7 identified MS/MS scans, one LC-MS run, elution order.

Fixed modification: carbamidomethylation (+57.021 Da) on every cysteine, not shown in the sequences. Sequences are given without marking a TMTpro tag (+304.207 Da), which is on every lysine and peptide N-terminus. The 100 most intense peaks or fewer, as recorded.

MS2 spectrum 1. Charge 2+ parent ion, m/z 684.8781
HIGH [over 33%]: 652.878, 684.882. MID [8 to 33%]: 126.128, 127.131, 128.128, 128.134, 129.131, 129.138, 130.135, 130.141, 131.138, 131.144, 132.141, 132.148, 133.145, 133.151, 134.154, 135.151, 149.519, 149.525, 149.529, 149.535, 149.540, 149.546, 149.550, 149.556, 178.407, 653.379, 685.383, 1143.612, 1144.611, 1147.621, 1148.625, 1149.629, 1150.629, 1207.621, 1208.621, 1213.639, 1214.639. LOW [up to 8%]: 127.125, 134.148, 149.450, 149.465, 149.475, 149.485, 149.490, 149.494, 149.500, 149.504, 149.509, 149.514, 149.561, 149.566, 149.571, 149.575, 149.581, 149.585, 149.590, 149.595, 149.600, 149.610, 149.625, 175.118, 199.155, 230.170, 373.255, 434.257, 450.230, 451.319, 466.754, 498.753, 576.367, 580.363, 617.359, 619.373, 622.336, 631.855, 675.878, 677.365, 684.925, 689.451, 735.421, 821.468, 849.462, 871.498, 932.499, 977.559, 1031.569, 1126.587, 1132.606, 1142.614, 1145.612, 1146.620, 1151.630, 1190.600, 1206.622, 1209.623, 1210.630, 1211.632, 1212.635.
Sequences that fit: {"ESTLNM[+15.9949]VVR": "fairly high, 90%"}
Marked peaks:
| m/z | ion |
|---|---|
| 126.128 | reporter |
| 127.125 | reporter |
| 127.131 | reporter |
| 128.128 | reporter |
| 128.134 | reporter |
| 129.131 | reporter |
| 129.138 | reporter |
| 130.135 | reporter |
| 130.141 | reporter |
| 131.138 | reporter |
| 131.144 | reporter |
| 132.141 | reporter |
| 132.148 | reporter |
| 133.145 | reporter |
| 133.151 | reporter |
| 134.148 | reporter |
| 134.154 | reporter |
| 135.151 | reporter |
| 175.118 | y1 |
| 373.255 | y3 |
| 434.257 | b1 |
| 622.336 | b3 |
| 652.878 | p-CH4SO++ |
| 653.379 | p-CH4SO++ 13C |
| 675.878 | p-H2O++ |
| 735.421 | b4 |
| 821.468 | a5 |
| 849.462 | b5 |
| 871.498 | y8-CH4SO |
| 932.499 | b6-CH4SO |
| 1031.569 | b7-CH4SO |

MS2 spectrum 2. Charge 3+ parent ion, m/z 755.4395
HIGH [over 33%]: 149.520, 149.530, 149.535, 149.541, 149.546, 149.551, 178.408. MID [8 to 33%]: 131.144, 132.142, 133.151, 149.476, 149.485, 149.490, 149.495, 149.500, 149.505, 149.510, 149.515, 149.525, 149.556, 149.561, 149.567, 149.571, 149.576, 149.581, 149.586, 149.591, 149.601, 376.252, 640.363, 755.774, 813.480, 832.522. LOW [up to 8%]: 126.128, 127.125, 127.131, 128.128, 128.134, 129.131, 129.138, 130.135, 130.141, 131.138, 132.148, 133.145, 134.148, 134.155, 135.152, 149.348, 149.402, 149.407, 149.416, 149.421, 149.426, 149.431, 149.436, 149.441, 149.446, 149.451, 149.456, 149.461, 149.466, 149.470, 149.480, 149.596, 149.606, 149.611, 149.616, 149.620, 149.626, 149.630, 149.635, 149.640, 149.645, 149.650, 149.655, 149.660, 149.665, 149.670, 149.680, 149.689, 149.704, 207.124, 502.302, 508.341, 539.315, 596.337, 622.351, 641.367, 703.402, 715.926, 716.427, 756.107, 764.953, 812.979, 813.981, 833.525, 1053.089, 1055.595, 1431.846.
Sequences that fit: {"AYTPPPPLGPHPNLGK": "fairly high, 90%"}
Marked peaks:
| m/z | ion |
|---|---|
| 126.128 | reporter |
| 127.125 | reporter |
| 127.131 | reporter |
| 128.128 | reporter |
| 128.134 | reporter |
| 129.131 | reporter |
| 129.138 | reporter |
| 130.135 | reporter |
| 130.141 | reporter |
| 131.138 | reporter |
| 131.144 | reporter |
| 132.142 | reporter |
| 132.148 | reporter |
| 133.145 | reporter |
| 133.151 | reporter |
| 134.148 | reporter |
| 134.155 | reporter |
| 135.152 | reporter |
| 376.252 | b1 |
| 508.341 | y2 |
| 539.315 | b2 |
| 622.351 | b3-H2O |
| 640.363 | b3 |
| 641.367 | b3 13C |
| 715.926 | y11++ |
| 716.427 | y11++ 13C |
| 812.979 | y13++ |
| 832.522 | y5 |
| 833.525 | y5 13C |

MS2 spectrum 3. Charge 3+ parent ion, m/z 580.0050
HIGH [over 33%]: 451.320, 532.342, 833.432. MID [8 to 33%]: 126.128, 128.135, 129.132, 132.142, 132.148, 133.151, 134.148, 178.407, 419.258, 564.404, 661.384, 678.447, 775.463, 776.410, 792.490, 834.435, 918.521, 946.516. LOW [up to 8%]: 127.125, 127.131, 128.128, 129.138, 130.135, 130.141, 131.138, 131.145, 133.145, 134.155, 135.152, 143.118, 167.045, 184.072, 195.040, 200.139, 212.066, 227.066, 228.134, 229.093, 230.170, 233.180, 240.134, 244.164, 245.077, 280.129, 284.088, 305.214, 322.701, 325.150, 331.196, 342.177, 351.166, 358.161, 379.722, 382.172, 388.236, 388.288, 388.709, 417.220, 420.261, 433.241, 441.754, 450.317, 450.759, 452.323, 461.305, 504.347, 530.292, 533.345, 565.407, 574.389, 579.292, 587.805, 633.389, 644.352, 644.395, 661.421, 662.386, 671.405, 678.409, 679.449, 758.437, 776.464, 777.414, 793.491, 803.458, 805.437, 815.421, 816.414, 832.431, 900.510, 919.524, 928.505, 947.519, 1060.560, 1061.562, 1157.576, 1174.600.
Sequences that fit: {"NLEDGINNLK": "high, 99%"}
Marked peaks:
| m/z | ion |
|---|---|
| 126.128 | reporter |
| 127.125 | reporter |
| 127.131 | reporter |
| 128.128 | reporter |
| 128.135 | reporter |
| 129.132 | reporter |
| 129.138 | reporter |
| 130.135 | reporter |
| 130.141 | reporter |
| 131.138 | reporter |
| 131.145 | reporter |
| 132.142 | reporter |
| 132.148 | reporter |
| 133.145 | reporter |
| 133.151 | reporter |
| 134.148 | reporter |
| 134.155 | reporter |
| 135.152 | reporter |
| 200.139 | IN-CO internal |
| 227.066 | ED-H2O internal |
| 228.134 | IN internal |
| 229.093 | NN internal |
| 245.077 | ED internal |
| 305.214 | whole tag |
| 342.177 | INN internal |
| 358.161 | LED internal |
| 388.236 | y4-NH3++ |
| 419.258 | b1 |
| 420.261 | b1 13C |
| 451.320 | y1 |
| 452.323 | y1 13C |
| 504.347 | a2 |
| 532.342 | b2 |
| 533.345 | b2 13C |
| 564.404 | y2 |
| 565.407 | y2 13C |
| 633.389 | a3 |
| 644.352 | b3-NH3 |
| 661.384 | b3 |
| 661.421 | y3-NH3 |
| 662.386 | b3 13C |
| 678.447 | y3 |
| 679.449 | y3 13C |
| 775.463 | y4-NH3 |
| 776.410 | b4 |
| 776.464 | y4-NH3 13C |
| 777.414 | b4 13C |
| 792.490 | y4 |
| 793.491 | y4 13C |
| 805.437 | a5 |
| 815.421 | b5-H2O |
| 816.414 | b5-NH3 |
| 833.432 | b5 |
| 834.435 | b5 13C |
| 918.521 | a6 |
| 919.524 | a6 13C |
| 928.505 | b6-H2O |
| 946.516 | b6 |
| 947.519 | b6 13C |
| 1060.560 | b7 |
| 1061.562 | b7 13C |
| 1157.576 | b8-NH3 |
| 1174.600 | b8 |

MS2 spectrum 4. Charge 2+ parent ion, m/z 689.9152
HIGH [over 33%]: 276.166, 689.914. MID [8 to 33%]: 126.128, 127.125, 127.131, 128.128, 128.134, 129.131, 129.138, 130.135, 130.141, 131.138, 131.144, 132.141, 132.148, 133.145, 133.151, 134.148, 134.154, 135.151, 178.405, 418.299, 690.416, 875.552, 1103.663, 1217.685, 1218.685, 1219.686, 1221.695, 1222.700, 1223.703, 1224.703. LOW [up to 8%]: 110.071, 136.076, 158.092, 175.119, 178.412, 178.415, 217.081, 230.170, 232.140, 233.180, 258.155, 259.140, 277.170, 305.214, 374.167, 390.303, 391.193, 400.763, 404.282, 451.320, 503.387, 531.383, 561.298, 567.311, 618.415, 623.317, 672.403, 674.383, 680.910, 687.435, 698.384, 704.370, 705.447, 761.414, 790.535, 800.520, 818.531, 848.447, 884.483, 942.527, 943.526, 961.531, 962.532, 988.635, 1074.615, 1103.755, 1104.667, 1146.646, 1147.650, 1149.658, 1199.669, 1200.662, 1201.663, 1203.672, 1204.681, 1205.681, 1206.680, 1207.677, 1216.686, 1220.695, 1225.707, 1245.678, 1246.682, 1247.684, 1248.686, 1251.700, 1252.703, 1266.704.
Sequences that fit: {"LLSSLGIDTR": "high, 99%"}
Marked peaks:
| m/z | ion |
|---|---|
| 126.128 | reporter |
| 127.125 | reporter |
| 127.131 | reporter |
| 128.128 | reporter |
| 128.134 | reporter |
| 129.131 | reporter |
| 129.138 | reporter |
| 130.135 | reporter |
| 130.141 | reporter |
| 131.138 | reporter |
| 131.144 | reporter |
| 132.141 | reporter |
| 132.148 | reporter |
| 133.145 | reporter |
| 133.151 | reporter |
| 134.148 | reporter |
| 134.154 | reporter |
| 135.151 | reporter |
| 158.092 | y1-NH3 |
| 175.119 | y1 |
| 217.081 | DT internal |
| 258.155 | y2-H2O |
| 259.140 | y2-NH3 |
| 276.166 | y2 |
| 277.170 | y2 13C |
| 305.214 | whole tag |
| 374.167 | y3-NH3 |
| 390.303 | a1 |
| 391.193 | y3 |
| 418.299 | b1 |
| 503.387 | a2 |
| 531.383 | b2 |
| 561.298 | y5 |
| 618.415 | b3 |
| 674.383 | y6 |
| 680.910 | p-H2O++ |
| 687.435 | b4-H2O |
| 689.914 | p++ |
| 690.416 | p++ 13C |
| 705.447 | b4 |
| 761.414 | y7 |
| 790.535 | a5 |
| 800.520 | b5-H2O |
| 818.531 | b5 |
| 848.447 | y8 |
| 875.552 | b6 |
| 943.526 | y9-H2O |
| 961.531 | y9 |
| 962.532 | y9 13C |
| 988.635 | b7 |
| 1103.663 | b8 |
| 1104.667 | b8 13C |

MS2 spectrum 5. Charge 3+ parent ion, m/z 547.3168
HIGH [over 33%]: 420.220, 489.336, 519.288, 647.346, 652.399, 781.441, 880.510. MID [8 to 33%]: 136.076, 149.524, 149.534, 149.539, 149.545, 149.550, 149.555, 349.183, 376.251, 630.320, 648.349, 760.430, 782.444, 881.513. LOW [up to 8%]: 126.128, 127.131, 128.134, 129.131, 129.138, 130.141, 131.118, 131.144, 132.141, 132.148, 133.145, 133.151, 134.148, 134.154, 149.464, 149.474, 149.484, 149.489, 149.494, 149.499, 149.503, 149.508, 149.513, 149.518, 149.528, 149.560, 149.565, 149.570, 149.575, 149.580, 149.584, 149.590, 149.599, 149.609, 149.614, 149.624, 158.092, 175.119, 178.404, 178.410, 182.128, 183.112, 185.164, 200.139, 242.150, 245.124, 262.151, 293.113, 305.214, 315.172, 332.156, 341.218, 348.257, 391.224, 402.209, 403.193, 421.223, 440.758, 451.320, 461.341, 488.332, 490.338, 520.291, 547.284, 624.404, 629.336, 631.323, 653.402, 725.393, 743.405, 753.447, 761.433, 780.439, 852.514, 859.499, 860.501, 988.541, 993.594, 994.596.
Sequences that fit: {"AIYEVLQVASSR": "high, 99%"}
Marked peaks:
| m/z | ion |
|---|---|
| 126.128 | reporter |
| 127.131 | reporter |
| 128.134 | reporter |
| 129.131 | reporter |
| 129.138 | reporter |
| 130.141 | reporter |
| 131.144 | reporter |
| 132.141 | reporter |
| 132.148 | reporter |
| 133.145 | reporter |
| 133.151 | reporter |
| 134.148 | reporter |
| 134.154 | reporter |
| 136.076 | Y immonium |
| 158.092 | y1-NH3 |
| 175.119 | y1 |
| 242.150 | LQ internal |
| 245.124 | y2-NH3 |
| 262.151 | y2 |
| 293.113 | YE internal |
| 305.214 | whole tag |
| 315.172 | y6-H2O++ |
| 332.156 | y3-NH3 |
| 341.218 | VLQ internal |
| 348.257 | a1 |
| 349.183 | y3 |
| 376.251 | b1 |
| 402.209 | y4-H2O |
| 403.193 | y4-NH3 |
| 420.220 | y4 |
| 421.223 | y4 13C |
| 461.341 | a2 |
| 489.336 | b2 |
| 490.338 | b2 13C |
| 519.288 | y5 |
| 520.291 | y5 13C |
| 624.404 | a3 |
| 629.336 | y6-H2O |
| 630.320 | y6-NH3 |
| 631.323 | y6-NH3 13C |
| 647.346 | y6 |
| 648.349 | y6 13C |
| 652.399 | b3 |
| 653.402 | b3 13C |
| 743.405 | y7-NH3 |
| 753.447 | a4 |
| 760.430 | y7 |
| 761.433 | y7 13C |
| 781.441 | b4 |
| 782.444 | b4 13C |
| 852.514 | a5 |
| 859.499 | y8 |
| 860.501 | y8 13C |
| 880.510 | b5 |
| 881.513 | b5 13C |
| 988.541 | y9 |
| 993.594 | b6 |
| 994.596 | b6 13C |

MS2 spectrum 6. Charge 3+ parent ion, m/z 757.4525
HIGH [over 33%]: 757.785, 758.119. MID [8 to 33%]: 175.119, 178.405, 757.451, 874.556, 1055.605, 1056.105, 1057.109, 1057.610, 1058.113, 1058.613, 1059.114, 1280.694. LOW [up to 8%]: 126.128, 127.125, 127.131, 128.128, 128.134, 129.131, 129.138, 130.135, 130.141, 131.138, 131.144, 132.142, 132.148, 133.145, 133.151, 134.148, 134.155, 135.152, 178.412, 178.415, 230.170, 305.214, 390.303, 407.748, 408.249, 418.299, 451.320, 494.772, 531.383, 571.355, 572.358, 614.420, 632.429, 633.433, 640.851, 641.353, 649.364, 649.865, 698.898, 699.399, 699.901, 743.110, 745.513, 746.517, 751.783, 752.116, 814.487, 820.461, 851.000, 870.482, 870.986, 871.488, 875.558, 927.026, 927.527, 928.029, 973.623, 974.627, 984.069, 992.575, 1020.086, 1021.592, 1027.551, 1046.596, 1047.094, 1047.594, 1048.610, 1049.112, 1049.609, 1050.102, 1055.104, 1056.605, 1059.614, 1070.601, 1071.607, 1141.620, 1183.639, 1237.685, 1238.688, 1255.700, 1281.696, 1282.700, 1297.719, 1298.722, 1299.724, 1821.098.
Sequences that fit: {"LLTLEVPGVTESRPSVLR": "high, 99%"}
Marked peaks:
| m/z | ion |
|---|---|
| 126.128 | reporter |
| 127.125 | reporter |
| 127.131 | reporter |
| 128.128 | reporter |
| 128.134 | reporter |
| 129.131 | reporter |
| 129.138 | reporter |
| 130.135 | reporter |
| 130.141 | reporter |
| 131.138 | reporter |
| 131.144 | reporter |
| 132.142 | reporter |
| 132.148 | reporter |
| 133.145 | reporter |
| 133.151 | reporter |
| 134.148 | reporter |
| 134.155 | reporter |
| 135.152 | reporter |
| 175.119 | y1 |
| 305.214 | whole tag |
| 390.303 | a1 |
| 407.748 | y7++ |
| 408.249 | y7++ 13C |
| 418.299 | b1 |
| 531.383 | b2 |
| 571.355 | y5 |
| 572.358 | y5 13C |
| 614.420 | b3-H2O |
| 632.429 | b3 |
| 633.433 | b3 13C |
| 640.851 | y12-NH3++ |
| 641.353 | y12-NH3++ 13C |
| 649.364 | y12++ |
| 649.865 | y12++ 13C |
| 698.898 | y13++ |
| 699.399 | y13++ 13C |
| 699.901 | y13++ 13C2 |
| 745.513 | b4 |
| 746.517 | b4 13C |
| 757.451 | p+++ |
| 814.487 | y7 |
| 870.482 | y16++ |
| 874.556 | b5 |
| 875.558 | b5 13C |
| 927.026 | y17++ |
| 927.527 | y17++ 13C |
| 928.029 | y17++ 13C2 |
| 973.623 | b6 |
| 974.627 | b6 13C |
| 1027.551 | y9-NH3 |
| 1048.610 | b17++ |
| 1049.112 | b17++ 13C |
| 1049.609 | b17++ 13C2 |
| 1050.102 | b17++ 13C3 |
| 1183.639 | y11-NH3 |
| 1280.694 | y12-NH3 |
| 1281.696 | y12-NH3 13C |
| 1282.700 | y12-NH3 13C2 |
| 1297.719 | y12 |
| 1298.722 | y12 13C |
| 1299.724 | y12 13C2 |

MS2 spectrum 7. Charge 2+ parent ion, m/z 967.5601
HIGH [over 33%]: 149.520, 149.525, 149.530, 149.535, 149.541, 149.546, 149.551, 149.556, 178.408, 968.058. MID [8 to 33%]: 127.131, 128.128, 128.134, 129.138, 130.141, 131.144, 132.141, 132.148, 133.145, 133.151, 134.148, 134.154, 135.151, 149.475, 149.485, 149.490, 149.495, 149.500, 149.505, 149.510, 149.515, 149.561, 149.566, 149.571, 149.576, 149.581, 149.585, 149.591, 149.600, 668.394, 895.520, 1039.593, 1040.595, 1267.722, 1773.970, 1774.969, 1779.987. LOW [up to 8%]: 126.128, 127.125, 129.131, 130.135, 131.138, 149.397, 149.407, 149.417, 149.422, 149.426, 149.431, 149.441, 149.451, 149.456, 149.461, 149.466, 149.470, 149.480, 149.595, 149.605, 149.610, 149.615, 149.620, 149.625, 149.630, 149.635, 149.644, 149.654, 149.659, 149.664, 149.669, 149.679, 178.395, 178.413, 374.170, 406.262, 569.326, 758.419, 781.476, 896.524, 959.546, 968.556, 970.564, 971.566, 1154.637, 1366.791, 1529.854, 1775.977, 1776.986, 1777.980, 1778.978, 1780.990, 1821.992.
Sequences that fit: {"TYVLNPLAPEFIPR": "fairly high, 90%"}
Marked peaks:
| m/z | ion |
|---|---|
| 126.128 | reporter |
| 127.125 | reporter |
| 127.131 | reporter |
| 128.128 | reporter |
| 128.134 | reporter |
| 129.131 | reporter |
| 129.138 | reporter |
| 130.135 | reporter |
| 130.141 | reporter |
| 131.138 | reporter |
| 131.144 | reporter |
| 132.141 | reporter |
| 132.148 | reporter |
| 133.145 | reporter |
| 133.151 | reporter |
| 134.148 | reporter |
| 134.154 | reporter |
| 135.151 | reporter |
| 406.262 | b1 |
| 569.326 | b2 |
| 668.394 | b3 |
| 758.419 | y6 |
| 781.476 | b4 |
| 895.520 | b5 |
| 896.524 | b5 13C |
| 1039.593 | y9 |
| 1040.595 | y9 13C |

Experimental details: The sample under study is from Homo sapiens. Enzyme: trypsin. MS2 spectra: HCD, acquired on Orbitrap Fusion Lumos.